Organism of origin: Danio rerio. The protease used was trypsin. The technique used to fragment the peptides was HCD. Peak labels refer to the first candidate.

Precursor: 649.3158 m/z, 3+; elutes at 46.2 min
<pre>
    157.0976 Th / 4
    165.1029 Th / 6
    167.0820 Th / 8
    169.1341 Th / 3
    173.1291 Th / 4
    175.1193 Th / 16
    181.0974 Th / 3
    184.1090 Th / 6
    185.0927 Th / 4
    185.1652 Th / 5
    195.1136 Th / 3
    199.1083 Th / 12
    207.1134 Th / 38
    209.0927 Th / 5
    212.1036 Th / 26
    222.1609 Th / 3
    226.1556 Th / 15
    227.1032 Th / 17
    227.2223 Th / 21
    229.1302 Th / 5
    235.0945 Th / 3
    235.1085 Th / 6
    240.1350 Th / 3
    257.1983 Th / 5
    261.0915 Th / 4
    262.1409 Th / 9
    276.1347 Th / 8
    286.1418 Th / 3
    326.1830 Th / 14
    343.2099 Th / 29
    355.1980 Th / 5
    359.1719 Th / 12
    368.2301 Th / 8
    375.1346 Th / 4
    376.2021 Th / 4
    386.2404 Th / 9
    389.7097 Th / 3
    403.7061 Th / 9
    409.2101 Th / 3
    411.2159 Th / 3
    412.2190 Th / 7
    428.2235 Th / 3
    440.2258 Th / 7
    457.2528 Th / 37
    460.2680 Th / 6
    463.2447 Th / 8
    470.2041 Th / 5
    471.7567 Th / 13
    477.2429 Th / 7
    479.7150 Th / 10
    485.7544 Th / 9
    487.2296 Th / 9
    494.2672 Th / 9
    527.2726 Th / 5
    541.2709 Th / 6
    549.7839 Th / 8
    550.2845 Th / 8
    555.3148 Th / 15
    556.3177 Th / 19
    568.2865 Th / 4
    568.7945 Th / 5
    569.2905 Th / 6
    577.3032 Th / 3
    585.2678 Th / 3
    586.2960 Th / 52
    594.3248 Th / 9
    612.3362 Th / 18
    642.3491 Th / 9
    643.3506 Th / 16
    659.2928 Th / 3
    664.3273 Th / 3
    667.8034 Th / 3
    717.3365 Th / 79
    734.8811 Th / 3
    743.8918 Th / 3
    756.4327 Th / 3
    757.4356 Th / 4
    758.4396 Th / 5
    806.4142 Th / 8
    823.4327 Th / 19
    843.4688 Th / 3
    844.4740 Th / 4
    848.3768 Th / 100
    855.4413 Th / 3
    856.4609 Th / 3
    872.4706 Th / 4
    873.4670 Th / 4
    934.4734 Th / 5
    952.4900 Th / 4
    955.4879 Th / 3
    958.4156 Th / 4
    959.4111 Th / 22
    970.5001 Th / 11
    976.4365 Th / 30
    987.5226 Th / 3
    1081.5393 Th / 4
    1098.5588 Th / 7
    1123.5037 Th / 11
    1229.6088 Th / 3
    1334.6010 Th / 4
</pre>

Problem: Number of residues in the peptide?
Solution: The peptide is 16 residues long.

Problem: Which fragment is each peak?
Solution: 175.1193 [y1]; 343.2099 [y3]; 457.2528 [y4]; 229.1302 [y4++]; 586.2960 [y5]; 717.3365 [y6]; 359.1719 [y6++]; 848.3768 [y7]; 976.4365 [y8]; 1123.5037 [y9]; 1334.6010 [y11]; 667.8034 [y11++]; 257.1983 [b2]; 386.2404 [b3]; 612.3362 [b5]; 355.1980 [b6++]; 823.4327 [b7]; 412.2190 [b7++]; 970.5001 [b8]; 485.7544 [b8++]; 1098.5588 [b9]; 549.7839 [b9++]; 1229.6088 [b10]; 326.1830 [y3-NH3]; 440.2258 [y4-NH3]; 568.2865 [y5-H2O]; 959.4111 [y8-NH3]; 479.7150 [y8-H2O++]; 659.2928 [y11-NH3++]; 368.2301 [b3-H2O]; 594.3248 [b5-H2O]; 403.7061 [b7-NH3++]; 952.4900 [b8-H2O]; 477.2429 [b8-NH3++]; 1081.5393 [b9-NH3]; 541.2709 [b9-NH3++]; 184.1090 [internal-PN-CO]; 199.1083 [internal-EP-CO]; 209.0927 [internal-EP-H2O]; 212.1036 [internal-PN]; 227.1032 [internal-EP]; 261.0915 [internal-ME]; 276.1347 [internal-FQ]; 375.1346 [internal-MEN]; 487.2296 [internal-PNFQ]; 585.2678 [internal-PEPNF]; 550.2845 [b9++ 13C]

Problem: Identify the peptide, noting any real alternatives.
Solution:
* KKEPEPNFQMMENPAR: 99%

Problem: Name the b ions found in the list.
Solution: b2, b3, b5, b6, b7, b8, b9 and b10.

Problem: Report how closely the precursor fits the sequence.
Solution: The theoretical value, m/z 649.3135, yields a relative error of +3.6 ppm.

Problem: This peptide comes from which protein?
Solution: 26S proteasome non-ATPase regulatory subunit 1 (psmd1, F1QK93), residues 879 to 894.

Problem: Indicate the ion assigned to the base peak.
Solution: m/z 848.3768 is y7: the last 7 residues (MMENPAR), charge 1+.